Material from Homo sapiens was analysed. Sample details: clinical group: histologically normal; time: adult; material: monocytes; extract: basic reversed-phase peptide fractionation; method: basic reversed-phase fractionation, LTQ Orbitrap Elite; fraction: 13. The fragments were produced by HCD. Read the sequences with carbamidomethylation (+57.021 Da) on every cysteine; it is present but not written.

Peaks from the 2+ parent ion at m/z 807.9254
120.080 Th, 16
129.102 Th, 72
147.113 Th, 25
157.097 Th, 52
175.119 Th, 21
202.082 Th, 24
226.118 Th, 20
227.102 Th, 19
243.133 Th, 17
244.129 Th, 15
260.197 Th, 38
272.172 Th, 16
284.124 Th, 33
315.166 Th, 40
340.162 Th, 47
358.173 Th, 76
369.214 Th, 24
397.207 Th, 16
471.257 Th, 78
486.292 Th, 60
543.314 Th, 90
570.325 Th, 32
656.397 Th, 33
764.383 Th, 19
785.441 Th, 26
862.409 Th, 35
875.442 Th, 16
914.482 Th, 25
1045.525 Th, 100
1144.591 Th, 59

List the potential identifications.
1. [+43.0058]-LSNLVMEELGPELK: high, 99%

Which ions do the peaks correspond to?
129.102 is a1 | 147.113 is y1 | 157.097 is b1 | 202.082 is int SN | 226.118 is b2-H2O | 227.102 is int PE | 243.133 is int EL | 244.129 is b2 | 260.197 is y2 | 284.124 is int GPE | 315.166 is int SNL | 340.162 is b3-H2O | 358.173 is b3 | 397.207 is int ELGP | 471.257 is b4 | 486.292 is y4 | 543.314 is y5 | 570.325 is b5 | 656.397 is y6 | 785.441 is y7 | 914.482 is y8 | 1045.525 is y9 | 1144.591 is y10

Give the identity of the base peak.
At m/z 1045.525: y9, corresponding to the last 9 residues (MEELGPELK), charge 1+.

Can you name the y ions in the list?
y1, y2, y4, y5, y6, y7, y8, y9 and y10.